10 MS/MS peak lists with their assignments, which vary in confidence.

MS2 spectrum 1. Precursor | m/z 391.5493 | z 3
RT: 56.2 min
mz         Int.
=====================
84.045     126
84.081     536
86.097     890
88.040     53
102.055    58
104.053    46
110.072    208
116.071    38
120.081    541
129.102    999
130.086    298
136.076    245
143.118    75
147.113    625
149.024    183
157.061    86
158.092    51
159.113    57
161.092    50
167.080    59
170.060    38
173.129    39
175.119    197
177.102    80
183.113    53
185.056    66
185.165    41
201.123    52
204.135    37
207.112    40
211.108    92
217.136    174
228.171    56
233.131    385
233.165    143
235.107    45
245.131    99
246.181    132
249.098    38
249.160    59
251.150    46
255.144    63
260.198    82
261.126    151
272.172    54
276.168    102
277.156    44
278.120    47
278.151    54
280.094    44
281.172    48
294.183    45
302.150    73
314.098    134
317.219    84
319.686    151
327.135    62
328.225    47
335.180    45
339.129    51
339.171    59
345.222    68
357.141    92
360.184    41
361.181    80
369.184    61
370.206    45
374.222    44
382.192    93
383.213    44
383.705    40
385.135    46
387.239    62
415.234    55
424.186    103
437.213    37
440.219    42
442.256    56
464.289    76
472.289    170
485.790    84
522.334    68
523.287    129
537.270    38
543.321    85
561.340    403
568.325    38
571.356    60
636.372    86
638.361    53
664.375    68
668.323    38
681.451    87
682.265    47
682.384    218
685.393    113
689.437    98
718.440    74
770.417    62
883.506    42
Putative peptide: SD[-18.0106]EAVKPFGLK
Assignment confidence: 40%
Also possible: SDE[-18.0106]AVKPFGLK - 35%; S[-18.0106]DEAVKPFGLK - 10%
These differ only in where the modification sits.
Species: Homo sapiens
Peaks accounted for (best match): 84.045 Imm-E-18, 84.081 Imm-K-17, 86.097 Imm-L/I, 102.055 Imm-E, 120.081 Imm-F, 129.102 y1-18, 130.086 y1-17, 147.113 y1, 157.061 a2, 159.113 y3^2, 185.056 b2, 260.198 y2, 281.172 y5^2, 302.150 PFG internal, 314.098 b3, 317.219 y3, 345.222 y6^2, 357.141 a4, 385.135 b4, 415.234 PFGL internal, 464.289 y4, 472.289 VKPF internal, 485.790 y9-18^2, 561.340 y5, 689.437 y6

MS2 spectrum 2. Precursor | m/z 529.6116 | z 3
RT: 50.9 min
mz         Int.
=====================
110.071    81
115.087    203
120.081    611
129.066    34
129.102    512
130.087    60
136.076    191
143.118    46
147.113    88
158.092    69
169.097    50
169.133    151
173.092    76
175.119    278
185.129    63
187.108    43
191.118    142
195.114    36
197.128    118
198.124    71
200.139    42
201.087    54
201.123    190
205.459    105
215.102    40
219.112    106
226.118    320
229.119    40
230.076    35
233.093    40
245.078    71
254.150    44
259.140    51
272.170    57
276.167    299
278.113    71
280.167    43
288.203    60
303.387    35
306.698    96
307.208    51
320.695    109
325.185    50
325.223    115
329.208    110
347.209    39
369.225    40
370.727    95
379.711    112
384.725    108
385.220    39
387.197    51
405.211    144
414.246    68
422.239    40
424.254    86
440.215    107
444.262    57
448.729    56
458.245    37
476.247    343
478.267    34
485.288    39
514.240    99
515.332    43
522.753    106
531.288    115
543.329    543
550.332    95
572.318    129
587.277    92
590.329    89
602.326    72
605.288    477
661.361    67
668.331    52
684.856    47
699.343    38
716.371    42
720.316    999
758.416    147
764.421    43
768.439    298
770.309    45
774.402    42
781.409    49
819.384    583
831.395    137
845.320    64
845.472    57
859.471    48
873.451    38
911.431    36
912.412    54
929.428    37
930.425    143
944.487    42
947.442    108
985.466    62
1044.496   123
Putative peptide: FAKPVPQVDEAETR
Assignment confidence: 99%
Also possible: none close
PTMs: none
Theoretical neutral mass: 1585.8100 Da
Species: Homo sapiens
Termini: one end was not made by the enzyme
Peaks accounted for: 120.081 Imm-F, 158.092 y1-17, 169.133 PV-28 internal, 173.092 EA-28 internal, 175.119 y1, 187.108 VD-28 internal, 191.118 a2, 197.128 PV internal, 198.124 PQ-28 internal, 200.139 AK internal, 201.087 EA internal, 215.102 VD internal, 219.112 b2, 226.118 PQ internal, 245.078 DE internal, 259.140 y2-17, 272.170 b5^2, 276.167 y2, 320.695 b6^2, 325.185 VPQ internal, 325.223 KPV internal, 347.209 b3, 384.725 b7^2, 387.197 y3-18, 405.211 y3, 422.239 PVPQ internal, 424.254 VPQV internal, 440.215 PQVD internal, 444.262 b4, 476.247 y4, 514.240 y9-17^2, 515.332 a5, 522.753 y9^2, 543.329 b5, 587.277 y5-18, 605.288 y5, 684.856 y12^2, 720.316 y6, 768.439 b7, 819.384 y7, 929.428 y8-18, 930.425 y8-17, 947.442 y8, 1044.496 y9

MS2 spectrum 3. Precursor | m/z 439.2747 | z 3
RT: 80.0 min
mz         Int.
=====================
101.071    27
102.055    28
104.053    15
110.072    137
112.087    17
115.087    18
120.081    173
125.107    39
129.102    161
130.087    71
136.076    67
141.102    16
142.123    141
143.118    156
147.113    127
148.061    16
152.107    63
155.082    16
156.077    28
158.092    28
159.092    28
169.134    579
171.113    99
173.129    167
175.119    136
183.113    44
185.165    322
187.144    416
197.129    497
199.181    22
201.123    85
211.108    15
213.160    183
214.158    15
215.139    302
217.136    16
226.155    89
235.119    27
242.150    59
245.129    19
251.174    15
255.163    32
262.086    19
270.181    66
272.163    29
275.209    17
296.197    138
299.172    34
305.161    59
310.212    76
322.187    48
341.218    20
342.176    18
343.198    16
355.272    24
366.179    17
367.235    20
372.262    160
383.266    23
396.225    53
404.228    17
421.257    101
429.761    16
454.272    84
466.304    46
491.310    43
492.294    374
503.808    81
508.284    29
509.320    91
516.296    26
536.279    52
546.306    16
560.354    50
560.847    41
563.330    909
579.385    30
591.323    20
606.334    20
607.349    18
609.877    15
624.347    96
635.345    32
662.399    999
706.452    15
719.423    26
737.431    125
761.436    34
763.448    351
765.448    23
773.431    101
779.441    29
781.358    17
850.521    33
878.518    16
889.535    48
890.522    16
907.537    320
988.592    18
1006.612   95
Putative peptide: PVLVGLLDHPKK
Assignment confidence: 99%
Also possible: none close
PTMs: none
Theoretical neutral mass: 1314.8024 Da
Species: Homo sapiens
Termini: one end was not made by the enzyme
Peaks accounted for: 110.072 Imm-H, 129.102 y1-18, 130.087 y1-17, 147.113 y1, 169.134 a2, 197.129 b2, 255.163 y4^2, 270.181 LVG internal, 275.209 y2, 310.212 b3, 366.179 LDH internal, 372.262 y3, 383.266 LVGL internal, 454.272 y8^2, 466.304 b5, 491.310 y4-18, 492.294 y4-17, 503.808 y9^2, 509.320 y4, 560.354 y10^2, 579.385 b6, 606.334 y5-18, 609.877 y11^2, 624.347 y5, 719.423 y6-18, 737.431 y6, 850.521 y7, 889.535 y8-18, 907.537 y8, 988.592 y9-18, 1006.612 y9

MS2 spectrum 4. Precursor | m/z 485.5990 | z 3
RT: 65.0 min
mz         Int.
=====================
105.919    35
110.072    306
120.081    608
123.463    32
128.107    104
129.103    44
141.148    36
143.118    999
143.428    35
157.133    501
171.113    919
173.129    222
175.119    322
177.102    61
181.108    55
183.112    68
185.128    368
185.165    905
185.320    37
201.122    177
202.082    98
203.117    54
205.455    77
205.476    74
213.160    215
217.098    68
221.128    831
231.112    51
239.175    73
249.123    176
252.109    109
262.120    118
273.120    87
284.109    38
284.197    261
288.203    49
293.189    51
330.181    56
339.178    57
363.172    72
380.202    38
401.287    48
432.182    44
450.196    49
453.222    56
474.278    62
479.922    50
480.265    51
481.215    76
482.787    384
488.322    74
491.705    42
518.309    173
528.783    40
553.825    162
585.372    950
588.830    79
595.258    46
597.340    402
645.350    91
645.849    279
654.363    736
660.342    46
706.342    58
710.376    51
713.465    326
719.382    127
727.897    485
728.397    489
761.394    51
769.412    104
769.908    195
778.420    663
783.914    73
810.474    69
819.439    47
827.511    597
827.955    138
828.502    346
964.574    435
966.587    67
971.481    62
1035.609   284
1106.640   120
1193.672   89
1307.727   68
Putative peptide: FNSAAHNKPSLIR
Assignment confidence: 99%
Also possible: none close
PTMs: none
Theoretical neutral mass: 1453.7790 Da
Species: Homo sapiens
Termini: one end was not made by the enzyme
Peaks accounted for: 110.072 Imm-H, 120.081 Imm-F, 175.119 y1, 262.120 b2, 273.120 NSA internal, 288.203 y2, 293.189 y5^2, 380.202 HNK internal, 401.287 y3, 474.278 y8-17^2, 479.922 parent-17^3, 482.787 y8^2, 488.322 y4, 518.309 y9^2, 553.825 y10^2, 585.372 y5, 588.830 y11-17^2, 597.340 y11^2, 645.350 y12-18^2, 645.849 y12-17^2, 654.363 y12^2, 713.465 y6, 727.897 parent^2, 728.397 parent^2 M+1, 810.474 y7-17, 827.511 y7, 964.574 y8, 1035.609 y9, 1106.640 y10, 1193.672 y11, 1307.727 y12

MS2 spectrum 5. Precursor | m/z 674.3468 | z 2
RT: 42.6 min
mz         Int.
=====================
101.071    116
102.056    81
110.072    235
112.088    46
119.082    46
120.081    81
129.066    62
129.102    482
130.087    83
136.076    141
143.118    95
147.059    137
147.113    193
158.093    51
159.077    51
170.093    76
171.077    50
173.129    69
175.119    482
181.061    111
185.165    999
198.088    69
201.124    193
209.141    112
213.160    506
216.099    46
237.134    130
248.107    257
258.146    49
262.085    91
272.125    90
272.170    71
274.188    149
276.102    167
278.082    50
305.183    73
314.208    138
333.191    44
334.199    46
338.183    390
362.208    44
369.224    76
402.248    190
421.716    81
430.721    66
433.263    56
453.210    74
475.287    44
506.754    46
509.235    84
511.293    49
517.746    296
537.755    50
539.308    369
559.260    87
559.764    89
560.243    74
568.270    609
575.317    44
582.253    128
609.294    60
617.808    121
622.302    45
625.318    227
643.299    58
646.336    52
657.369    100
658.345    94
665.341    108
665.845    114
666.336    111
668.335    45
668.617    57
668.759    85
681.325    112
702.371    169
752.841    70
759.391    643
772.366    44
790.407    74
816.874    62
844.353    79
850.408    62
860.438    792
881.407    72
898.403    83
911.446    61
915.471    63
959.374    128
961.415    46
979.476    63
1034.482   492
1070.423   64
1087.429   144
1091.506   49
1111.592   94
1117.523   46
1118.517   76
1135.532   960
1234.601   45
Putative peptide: LVTC[+71.0371]TGYHQVR
Assignment confidence: 90%
Also possible: none close
PTMs: propionamide on C4
Theoretical neutral mass: 1346.6765 Da
Species: Homo sapiens
Peaks accounted for: 101.071 Imm-Q, 110.072 Imm-H, 112.088 Imm-R-17, 136.076 Imm-Y, 158.093 y1-17, 159.077 TG internal, 173.129 VT-28 internal, 175.119 y1, 185.165 a2, 201.124 VT internal, 213.160 b2, 248.107 TC[+71.0371]-28 internal, 274.188 y2, 276.102 TC[+71.0371] internal, 314.208 b3, 402.248 y3, 421.716 y7-18^2, 430.721 y7^2, 509.235 y8-17^2, 517.746 y8^2, 537.755 b9^2, 539.308 y4, 559.260 y9-18^2, 559.764 y9-18^2 M+1, 568.270 y9^2, 609.294 y10-17^2, 617.808 y10^2, 665.341 parent-18^2, 665.845 parent-18^2 M+1, 702.371 y5, 759.391 y6, 860.438 y7, 1034.482 y8, 1117.523 y9-18, 1135.532 y9, 1234.601 y10

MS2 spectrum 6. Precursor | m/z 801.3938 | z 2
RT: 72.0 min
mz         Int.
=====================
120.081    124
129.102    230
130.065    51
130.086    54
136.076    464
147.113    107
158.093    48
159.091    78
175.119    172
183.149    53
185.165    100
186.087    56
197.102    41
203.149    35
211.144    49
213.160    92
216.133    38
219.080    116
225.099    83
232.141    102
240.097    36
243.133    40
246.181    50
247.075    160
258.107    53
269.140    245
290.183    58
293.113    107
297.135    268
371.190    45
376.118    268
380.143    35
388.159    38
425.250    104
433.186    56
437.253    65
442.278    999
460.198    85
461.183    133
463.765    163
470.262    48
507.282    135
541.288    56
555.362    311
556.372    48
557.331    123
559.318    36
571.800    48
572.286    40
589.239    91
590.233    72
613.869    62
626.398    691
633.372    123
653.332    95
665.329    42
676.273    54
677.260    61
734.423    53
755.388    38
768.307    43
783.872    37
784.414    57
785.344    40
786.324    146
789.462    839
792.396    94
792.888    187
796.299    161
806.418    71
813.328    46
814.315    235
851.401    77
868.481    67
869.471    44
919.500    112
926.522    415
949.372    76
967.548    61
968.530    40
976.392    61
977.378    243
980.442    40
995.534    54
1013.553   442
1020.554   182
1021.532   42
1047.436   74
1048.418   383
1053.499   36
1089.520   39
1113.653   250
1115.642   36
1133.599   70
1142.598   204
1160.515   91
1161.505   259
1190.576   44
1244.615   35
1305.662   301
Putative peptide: unidentified

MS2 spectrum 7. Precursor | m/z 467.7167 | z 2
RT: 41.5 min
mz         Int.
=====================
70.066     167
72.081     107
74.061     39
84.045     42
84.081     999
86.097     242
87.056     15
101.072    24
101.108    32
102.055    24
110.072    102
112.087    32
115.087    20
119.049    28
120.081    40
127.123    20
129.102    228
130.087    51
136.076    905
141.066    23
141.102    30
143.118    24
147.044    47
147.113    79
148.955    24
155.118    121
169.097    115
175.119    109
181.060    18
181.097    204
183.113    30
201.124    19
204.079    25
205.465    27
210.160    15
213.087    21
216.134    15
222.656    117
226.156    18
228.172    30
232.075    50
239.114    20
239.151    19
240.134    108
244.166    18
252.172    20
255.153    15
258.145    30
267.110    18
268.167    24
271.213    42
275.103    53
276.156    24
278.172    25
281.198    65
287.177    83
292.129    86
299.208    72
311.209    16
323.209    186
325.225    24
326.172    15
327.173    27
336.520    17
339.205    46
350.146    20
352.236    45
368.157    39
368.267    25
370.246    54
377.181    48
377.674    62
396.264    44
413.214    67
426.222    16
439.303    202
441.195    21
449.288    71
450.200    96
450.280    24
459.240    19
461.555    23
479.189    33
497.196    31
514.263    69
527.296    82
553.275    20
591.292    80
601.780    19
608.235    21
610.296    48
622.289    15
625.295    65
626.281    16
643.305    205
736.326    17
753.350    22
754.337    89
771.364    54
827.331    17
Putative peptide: YQETHEK
Assignment confidence: 99%
Also possible: none close
PTMs: none
Theoretical neutral mass: 933.4192 Da
Species: Homo sapiens
Termini: one end was not made by the enzyme
Peaks accounted for: 74.061 Imm-T, 84.045 Imm-E-18, 84.081 Imm-K-17, 101.072 Imm-Q, 101.108 Imm-K, 102.055 Imm-E, 110.072 Imm-H, 129.102 y1-18, 130.087 y1-17, 136.076 Imm-Y, 147.113 y1, 258.145 y2-18, 275.103 b2-17, 276.156 y2, 292.129 b2, 350.146 ETH-18 internal, 368.157 ETH internal, 377.181 y6-18^2, 377.674 y6-17^2, 413.214 y3, 497.196 ETHE internal, 514.263 y4, 625.295 y5-18, 626.281 y5-17, 643.305 y5, 753.350 y6-18, 754.337 y6-17, 771.364 y6

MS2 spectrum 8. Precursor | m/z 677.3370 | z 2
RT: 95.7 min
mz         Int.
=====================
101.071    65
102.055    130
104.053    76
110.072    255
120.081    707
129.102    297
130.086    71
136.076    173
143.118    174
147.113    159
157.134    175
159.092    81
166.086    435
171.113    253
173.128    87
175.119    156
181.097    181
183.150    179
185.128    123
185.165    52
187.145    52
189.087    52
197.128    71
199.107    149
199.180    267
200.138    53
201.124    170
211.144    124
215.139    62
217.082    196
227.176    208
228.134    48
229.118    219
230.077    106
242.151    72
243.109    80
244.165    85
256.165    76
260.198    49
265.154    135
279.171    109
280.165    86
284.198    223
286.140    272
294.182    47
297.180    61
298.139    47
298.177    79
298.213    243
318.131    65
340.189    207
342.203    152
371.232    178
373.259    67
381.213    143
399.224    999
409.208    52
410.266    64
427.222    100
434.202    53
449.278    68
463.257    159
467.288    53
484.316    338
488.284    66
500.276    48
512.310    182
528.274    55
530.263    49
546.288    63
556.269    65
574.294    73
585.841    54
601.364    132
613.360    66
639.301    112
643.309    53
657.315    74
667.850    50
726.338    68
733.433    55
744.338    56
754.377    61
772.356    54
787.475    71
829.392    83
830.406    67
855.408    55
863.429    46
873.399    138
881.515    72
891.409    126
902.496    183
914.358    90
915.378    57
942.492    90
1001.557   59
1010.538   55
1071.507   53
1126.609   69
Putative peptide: TDTPIESFPTVF
Assignment confidence: 99%
Also possible: none close
PTMs: none
Theoretical neutral mass: 1352.6500 Da
Species: Homo sapiens
Termini: one end was not made by the enzyme
Peaks accounted for: 102.055 Imm-E, 120.081 Imm-F, 166.086 y1, 189.087 a2, 217.082 b2, 265.154 y2, 318.131 b3, 463.257 y4, 528.274 b5, 639.301 b6-18, 657.315 b6, 726.338 b7-18, 744.338 b7, 873.399 b8-18, 891.409 b8, 1071.507 b10-18

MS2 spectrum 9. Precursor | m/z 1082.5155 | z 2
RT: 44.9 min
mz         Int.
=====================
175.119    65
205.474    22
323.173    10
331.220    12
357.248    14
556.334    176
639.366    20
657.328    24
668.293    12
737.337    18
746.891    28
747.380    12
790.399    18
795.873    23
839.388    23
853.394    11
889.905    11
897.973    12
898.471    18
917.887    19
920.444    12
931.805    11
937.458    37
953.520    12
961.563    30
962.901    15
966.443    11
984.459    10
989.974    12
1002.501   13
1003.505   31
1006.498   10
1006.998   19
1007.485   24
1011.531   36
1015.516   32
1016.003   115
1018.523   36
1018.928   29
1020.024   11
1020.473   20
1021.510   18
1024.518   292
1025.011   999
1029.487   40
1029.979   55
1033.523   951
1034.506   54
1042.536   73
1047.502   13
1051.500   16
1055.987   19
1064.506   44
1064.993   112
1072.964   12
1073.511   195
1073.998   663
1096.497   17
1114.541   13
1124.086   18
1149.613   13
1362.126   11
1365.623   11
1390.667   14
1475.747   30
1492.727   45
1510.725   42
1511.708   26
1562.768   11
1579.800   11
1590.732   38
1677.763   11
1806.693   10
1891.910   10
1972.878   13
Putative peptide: QGSITSPQANEQSVT[+79.9663]PQRR
Assignment confidence: 95%
Also possible: none close
PTMs: phosphorylation on T15
Theoretical neutral mass: 2163.0070 Da
Species: Homo sapiens
Peaks accounted for: 175.119 y1, 331.220 y2, 556.334 y4, 639.366 y5-98, 737.337 y5, 746.891 y13-98^2, 790.399 y14-98^2, 795.873 y13^2, 839.388 y14^2, 853.394 b9-17, 889.905 y15^2, 937.458 y16-18^2, 953.520 y8-98, 984.459 b10, 989.974 y17^2, 1033.523 parent-98^2, 1051.500 y8, 1073.511 parent-18^2, 1073.998 parent-17^2, 1096.497 b11-17, 1365.623 y11, 1510.725 b15-98, 1579.800 y14-98, 1590.732 y13, 1677.763 y14, 1891.910 y16, 1972.878 b18-17

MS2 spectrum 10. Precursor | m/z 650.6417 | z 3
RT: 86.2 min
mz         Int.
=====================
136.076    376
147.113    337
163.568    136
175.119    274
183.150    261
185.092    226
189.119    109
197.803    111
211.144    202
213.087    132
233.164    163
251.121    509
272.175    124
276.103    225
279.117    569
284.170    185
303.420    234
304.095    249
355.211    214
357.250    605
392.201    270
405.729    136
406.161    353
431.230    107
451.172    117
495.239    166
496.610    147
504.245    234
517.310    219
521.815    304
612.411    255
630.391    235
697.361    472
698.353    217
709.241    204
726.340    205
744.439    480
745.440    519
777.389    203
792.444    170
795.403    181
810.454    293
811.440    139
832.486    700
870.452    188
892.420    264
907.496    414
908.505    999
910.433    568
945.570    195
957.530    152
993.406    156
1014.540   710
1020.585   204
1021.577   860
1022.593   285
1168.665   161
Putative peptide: C[+57.0215]E[+14.0157]FEEVQGFLDQVAHK
Assignment confidence: 90%
Also possible: none close
PTMs: carbamidomethylation on C1 and methylation on E2
Theoretical neutral mass: 1948.8989 Da
Species: Homo sapiens
Peaks accounted for: 147.113 y1, 276.103 a2, 284.170 y2, 304.095 b2, 355.211 y3, 405.729 y7^2, 406.161 FEE internal, 451.172 b3, 504.245 FLDQ internal, 697.361 y6, 709.241 b5, 792.444 y7-18, 810.454 y7, 957.530 y8, 993.406 b8, 1014.540 y9

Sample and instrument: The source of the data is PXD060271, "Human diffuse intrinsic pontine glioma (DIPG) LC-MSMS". The sample was taken from Homo sapiens. Sample details: material: cells; extract: anti-Flag immunoprecipitation. Digestion of the proteins employed trypsin. Acquisition details: instrument Q Exactive HF, fragmentation HCD.